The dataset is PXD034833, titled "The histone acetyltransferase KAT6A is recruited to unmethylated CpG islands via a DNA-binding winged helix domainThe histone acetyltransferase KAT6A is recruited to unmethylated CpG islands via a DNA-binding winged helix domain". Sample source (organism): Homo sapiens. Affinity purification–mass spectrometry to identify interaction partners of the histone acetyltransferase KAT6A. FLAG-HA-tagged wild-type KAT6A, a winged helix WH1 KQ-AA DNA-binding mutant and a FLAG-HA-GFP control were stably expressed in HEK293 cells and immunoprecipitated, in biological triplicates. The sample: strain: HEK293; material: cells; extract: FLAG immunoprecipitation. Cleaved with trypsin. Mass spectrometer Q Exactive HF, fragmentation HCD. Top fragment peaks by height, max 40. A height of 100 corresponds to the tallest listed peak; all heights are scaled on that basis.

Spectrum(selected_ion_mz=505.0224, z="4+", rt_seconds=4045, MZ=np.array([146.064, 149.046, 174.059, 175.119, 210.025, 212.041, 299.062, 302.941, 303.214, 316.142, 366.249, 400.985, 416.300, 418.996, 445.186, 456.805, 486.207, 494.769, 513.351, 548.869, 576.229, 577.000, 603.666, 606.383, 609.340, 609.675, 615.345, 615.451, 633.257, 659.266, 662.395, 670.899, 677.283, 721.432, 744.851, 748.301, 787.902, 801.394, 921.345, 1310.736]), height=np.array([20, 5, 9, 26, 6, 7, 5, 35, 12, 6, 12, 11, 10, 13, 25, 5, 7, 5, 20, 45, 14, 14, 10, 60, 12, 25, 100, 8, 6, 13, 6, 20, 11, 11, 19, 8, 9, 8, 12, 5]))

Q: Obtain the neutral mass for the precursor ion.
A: It is 2016.060 Da, since (m/z − 1.00728) × 4 gives that value.

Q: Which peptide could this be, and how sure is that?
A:
- [Acetyl]-MDRMTEDALRLNLLKR 99%

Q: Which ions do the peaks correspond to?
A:
615.35: y15+++
606.38: y10++
548.87: y9++
175.12: y1
445.19: b3
146.06: a1
670.90: y11++
513.35: y8++
744.85: b12++
576.23: b4
577.00: y14+++
659.27: b5-H2O
921.35: b7
303.21: y2
366.25: y9+++
721.43: y12++
416.30: y3
174.06: b1
801.39: b13++
662.40: y11-NH3++
456.81: y7++

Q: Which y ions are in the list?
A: y1, y2, y3, y7, y8, y9, y10, y11, y12, y14 and y15.

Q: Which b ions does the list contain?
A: b1, b3, b4, b7, b12 and b13.

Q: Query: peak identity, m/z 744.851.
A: Peak m/z 744.851 -> b12++: the first 12 residues (MDRMTEDALRLN), charge 2+.

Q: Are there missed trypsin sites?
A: 3: after R3, R10 and K15.